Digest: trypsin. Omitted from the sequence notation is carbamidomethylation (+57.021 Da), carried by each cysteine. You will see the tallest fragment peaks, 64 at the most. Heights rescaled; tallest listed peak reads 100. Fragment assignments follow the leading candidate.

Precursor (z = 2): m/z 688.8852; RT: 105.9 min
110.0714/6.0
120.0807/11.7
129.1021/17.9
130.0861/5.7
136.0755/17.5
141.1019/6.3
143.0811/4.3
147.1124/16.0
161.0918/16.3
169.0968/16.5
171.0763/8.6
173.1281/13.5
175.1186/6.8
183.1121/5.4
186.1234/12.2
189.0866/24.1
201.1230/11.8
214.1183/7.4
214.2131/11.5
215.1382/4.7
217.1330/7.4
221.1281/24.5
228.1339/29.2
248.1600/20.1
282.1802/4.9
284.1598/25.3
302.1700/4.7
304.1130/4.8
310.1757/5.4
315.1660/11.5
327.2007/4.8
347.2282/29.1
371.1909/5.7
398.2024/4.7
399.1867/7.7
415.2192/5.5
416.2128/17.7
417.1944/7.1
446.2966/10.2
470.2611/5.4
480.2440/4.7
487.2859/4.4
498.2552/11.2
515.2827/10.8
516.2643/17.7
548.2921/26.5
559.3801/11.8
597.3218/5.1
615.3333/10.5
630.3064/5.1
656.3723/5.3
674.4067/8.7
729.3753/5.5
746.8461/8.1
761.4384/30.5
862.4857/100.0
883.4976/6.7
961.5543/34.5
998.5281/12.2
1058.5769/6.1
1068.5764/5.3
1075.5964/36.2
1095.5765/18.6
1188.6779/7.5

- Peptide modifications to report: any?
  No, none.

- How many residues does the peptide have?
  A total of 13 residues.

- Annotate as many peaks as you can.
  {"129.1021": "y(1)-H2O", "130.0861": "y(1)-NH3", "147.1124": "y(1)", "161.0918": "a(2)", "171.0763": "b(2)-H2O", "173.1281": "int SL-CO", "183.1121": "int SL-H2O", "186.1234": "int NV-CO", "189.0866": "b(2)", "201.1230": "int SL", "214.1183": "int NV", "228.1339": "int LN", "248.1600": "y(2)", "284.1598": "b(3)-H2O", "302.1700": "b(3)", "304.1130": "int TSD", "315.1660": "int SLN", "327.2007": "int LNV", "347.2282": "y(3)", "398.2024": "b(4)-H2O", "399.1867": "b(4)-NH3", "415.2192": "int SDLV", "416.2128": "b(4)", "417.1944": "int TSDL", "446.2966": "y(4)", "487.2859": "a(5)", "498.2552": "b(5)-NH3", "515.2827": "b(5)", "559.3801": "y(5)", "674.4067": "y(6)", "761.4384": "y(7)", "862.4857": "y(8)", "961.5543": "y(9)", "1058.5769": "y(10)-NH3", "1075.5964": "y(10)", "1188.6779": "y(11)"}

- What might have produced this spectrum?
  TSLNVTSDLVVTK (high, 99%)

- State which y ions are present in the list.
  y1, y2, y3, y4, y5, y6, y7, y8, y9, y10 and y11.

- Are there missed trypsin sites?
  Zero missed sites.

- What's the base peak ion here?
  The annotation at m/z 862.4857 is y(8), which stands for the last 8 residues (TSDLVVTK), charge 1+.